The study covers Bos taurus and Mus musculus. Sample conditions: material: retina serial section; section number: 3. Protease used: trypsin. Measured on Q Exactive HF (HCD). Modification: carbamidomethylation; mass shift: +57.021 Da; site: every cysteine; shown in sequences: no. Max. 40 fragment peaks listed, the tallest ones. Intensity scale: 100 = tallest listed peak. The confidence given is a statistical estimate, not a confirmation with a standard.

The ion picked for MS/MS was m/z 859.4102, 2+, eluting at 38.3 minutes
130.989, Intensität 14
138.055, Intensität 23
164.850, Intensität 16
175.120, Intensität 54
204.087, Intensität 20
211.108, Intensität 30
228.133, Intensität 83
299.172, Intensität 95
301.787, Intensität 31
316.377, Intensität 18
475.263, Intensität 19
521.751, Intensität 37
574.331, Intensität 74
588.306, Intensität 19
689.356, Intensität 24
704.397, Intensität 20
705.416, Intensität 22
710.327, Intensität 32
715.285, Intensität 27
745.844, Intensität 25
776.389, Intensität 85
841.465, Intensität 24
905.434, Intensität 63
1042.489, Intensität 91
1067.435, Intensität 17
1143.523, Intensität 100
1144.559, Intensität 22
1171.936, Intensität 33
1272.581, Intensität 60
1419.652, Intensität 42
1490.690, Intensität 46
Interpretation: VQAFETHESDVNSVR (0.99)
Chemical formula: C72H112N22O27
Calculated mass: 1716.8067 Da
Precursor error: -0.5 ppm
Explained intensity: 68%
Bonds covered: 10 of 14
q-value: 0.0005
Protein's organism: Mus musculus
Observed mass: 1716.806 Da
Marked peaks: b3 at 299.17, y9 at 1042.49, y7 at 776.39, b2 at 228.13, y5 at 574.33, y8 at 905.43, y11 at 1272.58, y1 at 175.12, y13 at 1490.69, y12 at 1419.65, y9 2+ at 521.75, y12 2+ at 710.33, b2-NH3 at 211.11, y13 2+ at 745.84, y6 at 689.36, y4 at 475.26